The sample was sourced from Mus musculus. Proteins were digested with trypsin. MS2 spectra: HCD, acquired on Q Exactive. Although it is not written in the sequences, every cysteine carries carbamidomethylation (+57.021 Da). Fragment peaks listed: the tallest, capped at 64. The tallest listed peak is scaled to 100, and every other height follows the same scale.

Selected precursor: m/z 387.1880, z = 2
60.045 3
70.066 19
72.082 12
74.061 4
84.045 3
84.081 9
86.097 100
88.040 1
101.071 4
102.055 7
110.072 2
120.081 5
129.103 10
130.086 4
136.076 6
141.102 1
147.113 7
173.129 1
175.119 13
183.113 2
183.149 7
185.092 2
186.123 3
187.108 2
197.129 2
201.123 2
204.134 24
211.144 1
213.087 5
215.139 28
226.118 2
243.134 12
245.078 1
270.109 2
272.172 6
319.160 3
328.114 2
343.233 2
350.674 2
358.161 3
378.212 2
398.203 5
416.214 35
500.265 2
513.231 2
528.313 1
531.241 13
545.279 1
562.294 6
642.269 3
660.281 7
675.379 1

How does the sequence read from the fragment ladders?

At charge 2+, a precursor m/z of 387.1880 gives a neutral mass of 772.361 Da.

The y series goes from the C-terminus, and its starting value is water plus a proton (19.018):
y1 147.113: +128.095 = K
y2 204.134: +57.021 = G
y3 319.160: +115.026 = D
y4 416.214: +97.054 = P
y5 531.241: +115.027 = D
y6 660.281: +129.040 = E
What is left from the last y ion to MH+: 113.09 = L/I

b series | from N-terminus | start H+ (1.007):
b2 243.134: +242.127 = tentatively E + L/I, or K + N, order unknown
b3 358.161: +115.027 = D

Sequence matched: LEDPDGK (theoretical mass 772.360 Da). Caveat: nothing in these steps tells L from I.

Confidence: high, 99%
Marked peaks: 70.066 imm P, 84.045 imm E-H2O, 84.081 imm K-NH3, 86.097 imm L/I, 88.040 imm D, 102.055 imm E, 129.103 y(1)-H2O, 130.086 y(1)-NH3, 147.113 y(1), 185.092 internal DP-CO, 186.123 y(2)-H2O, 187.108 y(2)-NH3, 204.134 y(2), 213.087 internal DP, 215.139 a(2), 243.134 b(2), 245.078 internal ED, 270.109 internal PDG, 319.160 y(3), 328.114 internal DPD, 358.161 b(3), 398.203 y(4)-H2O, 416.214 y(4), 513.231 y(5)-H2O, 531.241 y(5), 642.269 y(6)-H2O, 660.281 y(6)